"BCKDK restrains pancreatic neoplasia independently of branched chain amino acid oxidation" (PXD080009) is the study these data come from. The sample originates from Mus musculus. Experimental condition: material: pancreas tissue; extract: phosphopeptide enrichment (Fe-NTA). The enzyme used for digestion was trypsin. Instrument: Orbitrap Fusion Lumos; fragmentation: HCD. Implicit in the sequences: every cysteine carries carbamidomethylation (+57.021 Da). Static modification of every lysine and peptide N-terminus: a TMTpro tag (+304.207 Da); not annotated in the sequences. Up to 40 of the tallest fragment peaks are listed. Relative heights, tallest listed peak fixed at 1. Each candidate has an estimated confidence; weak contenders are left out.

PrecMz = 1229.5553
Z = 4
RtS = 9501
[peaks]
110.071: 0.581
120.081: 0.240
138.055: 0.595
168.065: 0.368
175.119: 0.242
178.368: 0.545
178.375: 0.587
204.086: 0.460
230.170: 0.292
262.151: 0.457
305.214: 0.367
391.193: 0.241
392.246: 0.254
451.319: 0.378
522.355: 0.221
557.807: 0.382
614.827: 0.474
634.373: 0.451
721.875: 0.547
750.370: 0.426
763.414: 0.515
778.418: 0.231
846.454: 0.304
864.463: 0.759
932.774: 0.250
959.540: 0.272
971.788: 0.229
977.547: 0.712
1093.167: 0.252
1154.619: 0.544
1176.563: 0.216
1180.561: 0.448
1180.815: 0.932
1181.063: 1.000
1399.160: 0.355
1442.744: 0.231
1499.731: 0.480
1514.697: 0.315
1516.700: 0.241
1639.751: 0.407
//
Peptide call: SLEETLHNVDLS[+79.9663]S[+79.9663]DDELPRDEEALEDSAEEKMEESR, fairly high
Precursor error: +2.2 ppm
Share of listed intensity explained: 49%
Bonds covered: 14 of 35
Protein: Caveolae-associated protein 2 (Cavin2, Q63918)
Location: 192-227
Taxon: Mus musculus
Observed mass: 4914.192 Da
Order not fixed by the main ion series: L2-E3, V9-D10, S12-D15, E16-D26, S27-E33
Peak labels: [(110.071, "immonium H"), (175.119, "y1"), (262.151, "y2"), (305.214, "tag ion"), (391.193, "y3"), (392.246, "b1"), (557.807, "b7^2"), (614.827, "b8^2"), (634.373, "b3"), (721.875, "b10^2"), (750.370, "y10^2"), (763.414, "b4"), (778.418, "b11^2"), (846.454, "b5-H2O"), (864.463, "b5"), (932.774, "y21^3"), (959.540, "b6-H2O"), (977.547, "b6"), (1442.744, "b10"), (1499.731, "y10")]